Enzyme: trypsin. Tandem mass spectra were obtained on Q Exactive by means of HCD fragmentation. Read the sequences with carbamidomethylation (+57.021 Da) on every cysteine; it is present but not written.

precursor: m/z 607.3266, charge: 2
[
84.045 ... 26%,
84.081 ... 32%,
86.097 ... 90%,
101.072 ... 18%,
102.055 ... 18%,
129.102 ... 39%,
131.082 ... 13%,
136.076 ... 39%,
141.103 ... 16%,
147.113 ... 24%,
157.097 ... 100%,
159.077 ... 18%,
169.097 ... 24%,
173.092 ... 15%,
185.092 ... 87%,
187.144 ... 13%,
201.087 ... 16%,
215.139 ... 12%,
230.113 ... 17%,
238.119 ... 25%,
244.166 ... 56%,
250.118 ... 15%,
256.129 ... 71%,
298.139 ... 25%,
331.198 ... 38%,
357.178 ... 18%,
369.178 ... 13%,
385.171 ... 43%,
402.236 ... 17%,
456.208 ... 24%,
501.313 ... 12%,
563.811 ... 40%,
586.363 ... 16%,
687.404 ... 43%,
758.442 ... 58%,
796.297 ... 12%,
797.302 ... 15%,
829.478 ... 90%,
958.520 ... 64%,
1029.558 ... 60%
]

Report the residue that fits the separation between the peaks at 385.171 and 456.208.
Measured gap 71.037 versus residue mass 71.037: a match to alanine (A).

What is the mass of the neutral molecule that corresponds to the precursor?
1212.639 Da; that is (m/z − 1.00728) times 2.

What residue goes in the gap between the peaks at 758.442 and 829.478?
Measured gap 71.036 versus residue mass 71.037: a match to alanine (A).

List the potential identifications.
SPAEAKSPAEVK, 0.99

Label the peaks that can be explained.
imm(E-H2O) (84.045), imm(K-NH3) (84.081), imm(E) (102.055), y1-H2O (129.102), int PA-CO (141.103), y1 (147.113), a2 (157.097), int PA (169.097), int AE-CO (173.092), b2 (185.092), int AE (201.087), b3-H2O (238.119), b3 (256.129), int PAE (298.139), a4 (357.178), int PAEA (369.178), b4 (385.171), b5 (456.208), y11++ (563.811), y7 (758.442), y8 (829.478), y9 (958.520), y10 (1029.558)

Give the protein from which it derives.
Neurofilament heavy polypeptide (Nefh, P19246, Mus musculus), residues 667 to 678.

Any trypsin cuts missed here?
Missed cleavages: 1; C-terminal to K6.

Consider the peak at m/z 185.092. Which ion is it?
m/z 185.092 is assigned as b2, that is, the first 2 residues (SP), charge 1+.

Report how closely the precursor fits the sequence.
Expected m/z 607.3248; deviation +3.0 ppm.